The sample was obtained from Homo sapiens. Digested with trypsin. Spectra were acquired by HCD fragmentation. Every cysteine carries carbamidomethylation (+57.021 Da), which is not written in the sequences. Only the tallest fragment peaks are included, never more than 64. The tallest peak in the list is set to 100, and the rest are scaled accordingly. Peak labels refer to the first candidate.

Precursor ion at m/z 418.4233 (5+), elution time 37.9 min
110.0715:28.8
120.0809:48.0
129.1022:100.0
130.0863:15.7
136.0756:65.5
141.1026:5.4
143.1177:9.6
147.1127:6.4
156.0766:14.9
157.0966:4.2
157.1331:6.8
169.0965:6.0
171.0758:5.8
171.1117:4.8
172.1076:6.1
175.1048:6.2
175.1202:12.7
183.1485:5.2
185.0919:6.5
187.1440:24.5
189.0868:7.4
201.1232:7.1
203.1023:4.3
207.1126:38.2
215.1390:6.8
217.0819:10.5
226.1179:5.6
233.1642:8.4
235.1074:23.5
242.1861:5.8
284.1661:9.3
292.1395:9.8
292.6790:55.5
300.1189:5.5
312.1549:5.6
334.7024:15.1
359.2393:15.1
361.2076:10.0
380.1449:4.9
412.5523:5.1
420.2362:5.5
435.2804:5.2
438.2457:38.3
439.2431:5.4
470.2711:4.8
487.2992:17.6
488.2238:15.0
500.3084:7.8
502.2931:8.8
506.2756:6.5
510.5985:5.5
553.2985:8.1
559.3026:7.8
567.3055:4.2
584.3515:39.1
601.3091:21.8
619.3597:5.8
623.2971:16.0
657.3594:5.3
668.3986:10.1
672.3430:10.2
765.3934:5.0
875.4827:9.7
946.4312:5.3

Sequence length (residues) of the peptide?
Peptide length = 18 residues.

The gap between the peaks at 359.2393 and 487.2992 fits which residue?
That is a gap of 128.0599, so it matches glutamine (Q) (residue mass 128.0586).

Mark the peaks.
175.1202	y1
359.2393	y3
487.2992	y4
584.3515	y5
292.6790	y5^2
361.2076	y6^2
875.4827	y8
438.2457	y8^2
502.2931	y9^2
657.3594	y11^2
765.3934	y13^2
510.5985	y13^3
553.2985	y14^3
203.1023	b2
559.3026	b5
470.2711	y4-NH3
284.1661	y5-NH3^2
185.0919	b2-H2O
300.1189	b3-H2O
175.1048	a2
189.0868	internal TD-CO
217.0819	internal TD
226.1179	internal PQ
242.1861	internal LK
292.1395	internal PGH
380.1449	internal TDY
420.2362	internal KPGH
110.0715	imm. H
120.0809	imm. F
136.0756	imm. Y

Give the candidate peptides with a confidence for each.
TTDLKTDYFKPGHPQALR (secure)

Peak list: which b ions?
b2 and b5.